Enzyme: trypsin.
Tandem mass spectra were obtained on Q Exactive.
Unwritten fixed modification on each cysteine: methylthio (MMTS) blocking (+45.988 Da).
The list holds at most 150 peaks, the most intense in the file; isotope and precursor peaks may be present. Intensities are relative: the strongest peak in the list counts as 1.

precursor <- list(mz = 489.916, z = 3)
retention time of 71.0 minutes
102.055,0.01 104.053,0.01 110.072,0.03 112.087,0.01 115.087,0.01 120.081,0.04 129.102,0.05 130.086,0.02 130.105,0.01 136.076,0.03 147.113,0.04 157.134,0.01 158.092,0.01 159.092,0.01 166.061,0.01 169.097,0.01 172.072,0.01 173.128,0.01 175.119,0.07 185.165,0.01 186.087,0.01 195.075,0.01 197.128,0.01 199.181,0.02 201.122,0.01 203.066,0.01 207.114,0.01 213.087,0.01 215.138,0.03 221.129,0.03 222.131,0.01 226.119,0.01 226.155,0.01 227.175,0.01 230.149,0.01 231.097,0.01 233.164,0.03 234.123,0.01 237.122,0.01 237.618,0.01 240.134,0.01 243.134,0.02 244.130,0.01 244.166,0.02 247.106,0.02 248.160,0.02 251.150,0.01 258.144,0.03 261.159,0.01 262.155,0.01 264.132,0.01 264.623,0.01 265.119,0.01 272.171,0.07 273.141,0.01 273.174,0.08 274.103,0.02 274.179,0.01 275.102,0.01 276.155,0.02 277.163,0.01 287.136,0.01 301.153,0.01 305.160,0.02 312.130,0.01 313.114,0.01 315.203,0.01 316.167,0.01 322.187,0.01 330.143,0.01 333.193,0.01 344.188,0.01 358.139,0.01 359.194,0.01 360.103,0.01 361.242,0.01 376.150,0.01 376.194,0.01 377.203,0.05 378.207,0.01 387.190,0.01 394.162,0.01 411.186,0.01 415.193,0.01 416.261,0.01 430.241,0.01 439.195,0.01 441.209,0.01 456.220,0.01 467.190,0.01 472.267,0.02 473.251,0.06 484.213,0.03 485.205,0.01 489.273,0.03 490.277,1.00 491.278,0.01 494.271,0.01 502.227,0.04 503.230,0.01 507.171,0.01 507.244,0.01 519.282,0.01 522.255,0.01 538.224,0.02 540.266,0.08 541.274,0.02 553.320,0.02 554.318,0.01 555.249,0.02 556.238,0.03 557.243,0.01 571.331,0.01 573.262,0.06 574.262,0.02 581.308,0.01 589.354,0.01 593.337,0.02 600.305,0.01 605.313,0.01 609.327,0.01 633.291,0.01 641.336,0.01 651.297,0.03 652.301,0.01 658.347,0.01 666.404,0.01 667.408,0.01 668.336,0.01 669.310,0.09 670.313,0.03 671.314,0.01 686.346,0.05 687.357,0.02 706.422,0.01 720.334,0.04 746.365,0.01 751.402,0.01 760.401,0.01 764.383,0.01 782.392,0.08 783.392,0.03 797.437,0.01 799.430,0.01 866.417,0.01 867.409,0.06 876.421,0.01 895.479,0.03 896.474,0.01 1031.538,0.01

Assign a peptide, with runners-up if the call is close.
DKGNSALLEYTEK
Estimated confidence: 99%

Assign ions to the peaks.
y1 (147.113); y2 (276.155); y3 (377.203); y4 (540.266); y5 (669.310); y6 (782.392); y7 (895.479); b2 (244.130); b3 (301.153); b4 (415.193); b5 (502.227); b6 (573.262); b6^2 (287.136); b7 (686.346); b8 (799.430); y1-H2O (129.102); y1-NH3 (130.086); y2-H2O (258.144); y3-H2O (359.194); y4-H2O (522.255); y5-H2O (651.297); y6-H2O (764.383); b2-H2O (226.119); b5-H2O (484.213); b6-H2O (555.249); b6-NH3 (556.238); b7-H2O (668.336); a7 (658.347); internal-GN (172.072); internal-LL-CO (199.181); internal-TE-H2O (213.087); internal-LE-CO (215.138); internal-LL (227.175); internal-TE (231.097); internal-YT-CO (237.122); internal-LE (243.134); internal-YT-H2O (247.106); internal-YT (265.119); internal-GNSA (330.143); internal-EYT-H2O (376.150); internal-EYT (394.162); internal-LEYT (507.244); internal-LLEY (519.282); imm. E (102.055); imm. Y (136.076); y1-H2O iso1 (130.105); y3 iso1 (378.207); b5 iso1 (503.230); y4 iso1 (541.274); b6-NH3 iso1 (557.243); b6 iso1 (574.262); y5-H2O iso1 (652.301); y5 iso1 (670.313); y5 iso2 (671.314); y6 iso1 (783.392); y7 iso1 (896.474)

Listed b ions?
b2, b3, b4, b5, b6, b7 and b8.

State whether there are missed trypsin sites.
Missed cleavage count: 1; located after K2.

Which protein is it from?
Histidine biosynthesis trifunctional protein (HIS4, P00815), residues 397 to 409.